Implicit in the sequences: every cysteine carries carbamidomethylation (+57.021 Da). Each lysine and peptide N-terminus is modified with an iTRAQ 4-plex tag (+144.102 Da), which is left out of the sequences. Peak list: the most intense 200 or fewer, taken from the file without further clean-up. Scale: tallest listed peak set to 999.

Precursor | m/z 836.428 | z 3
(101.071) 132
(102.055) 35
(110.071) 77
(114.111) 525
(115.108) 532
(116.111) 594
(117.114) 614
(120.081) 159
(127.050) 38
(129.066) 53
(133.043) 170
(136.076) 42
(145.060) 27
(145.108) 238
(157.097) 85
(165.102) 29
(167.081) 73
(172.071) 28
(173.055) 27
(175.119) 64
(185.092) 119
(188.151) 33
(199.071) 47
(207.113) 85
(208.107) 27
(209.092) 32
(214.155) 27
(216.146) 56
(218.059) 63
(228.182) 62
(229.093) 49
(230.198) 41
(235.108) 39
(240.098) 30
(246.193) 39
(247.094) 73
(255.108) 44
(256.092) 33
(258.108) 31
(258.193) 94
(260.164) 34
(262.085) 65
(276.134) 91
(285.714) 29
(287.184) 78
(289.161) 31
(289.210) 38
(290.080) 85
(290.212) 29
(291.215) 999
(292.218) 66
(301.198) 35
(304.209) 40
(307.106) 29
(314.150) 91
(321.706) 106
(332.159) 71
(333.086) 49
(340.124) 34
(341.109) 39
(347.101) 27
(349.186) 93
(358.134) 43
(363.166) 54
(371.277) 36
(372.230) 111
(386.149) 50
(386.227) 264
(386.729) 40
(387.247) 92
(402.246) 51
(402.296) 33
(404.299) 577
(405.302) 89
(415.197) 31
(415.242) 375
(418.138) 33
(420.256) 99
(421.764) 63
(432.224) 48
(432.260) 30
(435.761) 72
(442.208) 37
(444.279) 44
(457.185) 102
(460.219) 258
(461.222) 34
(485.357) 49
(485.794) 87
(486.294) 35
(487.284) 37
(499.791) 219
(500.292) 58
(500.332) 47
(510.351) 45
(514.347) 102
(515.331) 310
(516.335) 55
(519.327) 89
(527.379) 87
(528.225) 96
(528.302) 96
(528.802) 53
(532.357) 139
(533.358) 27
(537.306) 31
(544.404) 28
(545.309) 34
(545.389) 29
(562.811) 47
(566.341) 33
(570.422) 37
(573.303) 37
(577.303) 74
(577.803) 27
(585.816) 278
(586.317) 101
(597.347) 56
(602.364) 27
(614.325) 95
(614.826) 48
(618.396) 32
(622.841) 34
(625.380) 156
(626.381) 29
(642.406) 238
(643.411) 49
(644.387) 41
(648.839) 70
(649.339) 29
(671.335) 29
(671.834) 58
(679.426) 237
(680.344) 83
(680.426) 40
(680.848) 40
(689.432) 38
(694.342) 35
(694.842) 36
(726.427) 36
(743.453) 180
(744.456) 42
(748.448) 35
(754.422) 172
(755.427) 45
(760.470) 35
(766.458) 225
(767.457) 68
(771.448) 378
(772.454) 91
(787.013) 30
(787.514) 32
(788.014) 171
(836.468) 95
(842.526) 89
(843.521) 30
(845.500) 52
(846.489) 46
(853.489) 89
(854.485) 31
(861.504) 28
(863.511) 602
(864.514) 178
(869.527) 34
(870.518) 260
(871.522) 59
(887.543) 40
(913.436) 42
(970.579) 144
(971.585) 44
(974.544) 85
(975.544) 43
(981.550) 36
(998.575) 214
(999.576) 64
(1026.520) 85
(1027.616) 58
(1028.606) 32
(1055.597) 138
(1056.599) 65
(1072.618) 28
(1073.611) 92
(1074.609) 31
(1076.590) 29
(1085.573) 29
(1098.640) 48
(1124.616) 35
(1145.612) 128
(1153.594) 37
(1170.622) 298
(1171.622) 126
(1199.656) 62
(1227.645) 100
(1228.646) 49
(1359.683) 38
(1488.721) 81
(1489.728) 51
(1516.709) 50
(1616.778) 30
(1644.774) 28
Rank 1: LLRDEVQGN[Deamidated]GCEQPSFQIK
How sure: 0.99
PTMs: deamidation on N9; Elemental formula: C102[13C]6H175N29[15N]2O35S; Calculated monoisotopic mass: 2506.2730 Da; Backbone bonds with an ion: 18 of 18; Protein: Heat shock protein beta-9 (Hspb9, Q9DAM3); Residues: 42-60; Precursor neutral mass: 2506.262 Da; Order not fixed by the main ion series: none
Peaks accounted for: immonium Q 101.071, immonium E 102.055, reporter 114.111, reporter 115.108, reporter 116.111, reporter 117.114, immonium F 120.081, immonium C(cam) 133.043, int(GN[Deamidated]-28) 145.060, tag ion 145.108, int(PS-28) 157.097, int(PS-18) 167.081, int(GN[Deamidated]) 173.055, int(PS) 185.092, int(SF-28) 207.113, int(GC) 218.059, a1 230.198, int(SF) 235.108, int(EQ-18) 240.098, int(EQ) 258.108, b1 258.193, int(CE-28) 262.085, int(FQ) 276.134, int(CE) 290.080, y1 291.215, y1 iso1 292.218, int(PSF-18) 314.150, b4^2+ 321.706, int(PSF) 332.159, int(N[Deamidated]GC) 333.086, int(GCE) 347.101, int(QGN[Deamidated]G) 358.134, int(SFQ) 363.166, b2 371.277, b5^2+ 386.227, b5^2+ iso1 386.729, y2 404.299, y2 iso1 405.302, int(CEQ) 418.138, y6^2+ 432.260, b6^2+ 435.761, int(QPSF) 460.219, int(QPSF) iso1 461.222, y7-18^2+ 487.284, b7^2+ 499.791, b7^2+ iso1 500.292, b3-17 510.351, y3-18 514.347, y3-17 515.331, y3-17 iso1 516.335, b3 527.379, b8^2+ 528.302, b8^2+ iso1 528.802, y3 532.357, y3 iso1 533.358, int(PSFQI) 573.303, b9-17^2+ 577.303, b9-17^2+ iso1 577.803, b9^2+ 585.816, b9^2+ iso1 586.317, b10^2+ 614.325, b10^2+ iso1 614.826, b4-17 625.380, b4-17 iso1 626.381, b4 642.406, b4 iso1 643.411, y4 679.426, y4 iso1 680.426, b11^2+ 694.342, b11^2+ iso1 694.842, a5 743.453, a5 iso1 744.456, y5-18 748.448, b5-17 754.422, b5-17 iso1 755.427, y5 766.458, y5 iso1 767.457, b5 771.448, b5 iso1 772.454, a6 842.526, y6-18 845.500, y6-17 846.489, b6-17 853.489, b6-17 iso1 854.485, y6 863.511, y6 iso1 864.514, b6 870.518, b6 iso1 871.522, a7 970.579, a7 iso1 971.585, y7-17 974.544, y7-17 iso1 975.544, b7-17 981.550, b7 998.575, b7 iso1 999.576, b8 1055.597, b8 iso1 1056.599, b9-17 1153.594, b9 1170.622, b9 iso1 1171.622, a10 1199.656, b10 1227.645, b10 iso1 1228.646, a12 1488.721, a12 iso1 1489.728, b12 1516.709, a13 1616.778, b13 1644.774

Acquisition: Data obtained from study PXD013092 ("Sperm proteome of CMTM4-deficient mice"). In terms of species, the sample is from Mus musculus. The sample: material: sperm; itraq mix: Cmtm4 knockout and wild type. Proteolysis was carried out with trypsin. MS used: Q Exactive.